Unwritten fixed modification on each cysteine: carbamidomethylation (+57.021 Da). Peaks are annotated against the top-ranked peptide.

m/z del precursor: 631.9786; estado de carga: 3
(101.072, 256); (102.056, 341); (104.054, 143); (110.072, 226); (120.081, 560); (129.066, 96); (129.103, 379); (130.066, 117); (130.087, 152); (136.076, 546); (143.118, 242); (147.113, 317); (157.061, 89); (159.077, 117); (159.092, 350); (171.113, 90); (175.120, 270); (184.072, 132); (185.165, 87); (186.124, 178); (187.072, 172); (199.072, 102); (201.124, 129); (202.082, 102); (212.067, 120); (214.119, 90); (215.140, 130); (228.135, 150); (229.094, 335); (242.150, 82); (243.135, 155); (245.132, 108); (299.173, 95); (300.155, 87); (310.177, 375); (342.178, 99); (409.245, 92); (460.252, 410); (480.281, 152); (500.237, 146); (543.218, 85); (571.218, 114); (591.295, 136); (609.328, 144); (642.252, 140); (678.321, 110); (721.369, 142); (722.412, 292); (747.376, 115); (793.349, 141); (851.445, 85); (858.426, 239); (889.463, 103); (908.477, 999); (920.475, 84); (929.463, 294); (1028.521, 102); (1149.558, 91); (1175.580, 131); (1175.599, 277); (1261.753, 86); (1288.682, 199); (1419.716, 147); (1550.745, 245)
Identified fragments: 908.48 y8, 136.08 immonium Y, 129.10 y1-H2O, 310.18 y2, 159.09 immonium W, 102.06 a1, 147.11 y1, 722.41 y6, 1288.68 y12-NH3, 480.28 y4, 130.09 y1-NH3, 609.33 y5, 642.25 b6-H2O, 571.22 b5-H2O, 199.07 b2-H2O, 299.17 ALN internal, 409.25 y3, 300.16 GEL internal, 851.45 y7
Proposed peptide: ESEGWALNVGELEAVYK (prob. 0.99)
Modifications: none
Molecular formula: C85H128N20O29
Calculated mass: 1892.9156 Da
Precursor mass error: -0.9 ppm
Share of listed intensity explained: 40%
Bonds covered: 8 of 16
From protein: Alanine aminotransferase, putative (TB927.1.3950, Q4GYI2)
Organism: Trypanosoma brucei
Observed mass: 1892.914 Da

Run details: This sample is of Trypanosoma brucei origin. Sample details: material: cells; time: bloodstream form. The protease used was trypsin. Data were collected on Q Exactive. Note that fragments of known charge are reported as if singly charged.